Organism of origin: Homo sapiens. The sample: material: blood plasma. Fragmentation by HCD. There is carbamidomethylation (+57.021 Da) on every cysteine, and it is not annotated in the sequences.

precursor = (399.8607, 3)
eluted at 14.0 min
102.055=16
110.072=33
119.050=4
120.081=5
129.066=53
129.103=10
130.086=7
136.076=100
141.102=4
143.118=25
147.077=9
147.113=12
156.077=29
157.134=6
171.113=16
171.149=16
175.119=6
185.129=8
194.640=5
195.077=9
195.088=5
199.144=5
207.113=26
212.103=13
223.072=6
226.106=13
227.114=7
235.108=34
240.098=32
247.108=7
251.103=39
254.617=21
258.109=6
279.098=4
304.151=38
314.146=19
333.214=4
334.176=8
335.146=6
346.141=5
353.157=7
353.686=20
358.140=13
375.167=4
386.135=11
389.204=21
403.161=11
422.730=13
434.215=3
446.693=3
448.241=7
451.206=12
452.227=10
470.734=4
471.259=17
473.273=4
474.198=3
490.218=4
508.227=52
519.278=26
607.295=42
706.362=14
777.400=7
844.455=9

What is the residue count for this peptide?
11 amino acid residues.

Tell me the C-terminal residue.
It is histidine (H).

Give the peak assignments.
y1 156.077
y2 227.114
y3 314.146
y4 451.206
y4++ 226.106
y5 508.227
y5++ 254.617
y6 607.295
y6++ 304.151
y7 706.362
y7++ 353.686
y8 777.400
y8++ 389.204
y9++ 470.734
b2 258.109
y5-H2O 490.218
b2-H2O 240.098
b3-H2O 403.161
b4-H2O 474.198
a1 102.055
internal-AV-CO 143.118
internal-AV 171.113
internal-VV-CO 171.149
internal-GH 195.088
internal-VV 199.144
internal-YA-CO 207.113
internal-YA 235.108
internal-YAV 334.176
internal-GHSA 353.157
imm(H) 110.072
imm(Y) 136.076

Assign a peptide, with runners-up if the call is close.
EQYAVVGHSAH, 99%